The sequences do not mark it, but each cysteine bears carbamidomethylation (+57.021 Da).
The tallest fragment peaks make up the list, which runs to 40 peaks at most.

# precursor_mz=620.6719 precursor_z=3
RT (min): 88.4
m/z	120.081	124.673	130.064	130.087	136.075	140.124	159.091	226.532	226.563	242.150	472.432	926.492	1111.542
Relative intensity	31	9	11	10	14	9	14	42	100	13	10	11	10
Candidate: IQGALHNSIFSIGDLFK [uncertain]
Peaks accounted for: {"926.492": "y8", "242.150": "b2", "130.087": "y1-NH3", "120.081": "F immonium"}

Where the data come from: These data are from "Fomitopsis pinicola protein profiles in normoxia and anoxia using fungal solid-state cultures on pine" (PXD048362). Sample origin: Fomitopsis pinicola. Protease: trypsin. Acquisition instrument: Orbitrap Exploris 480.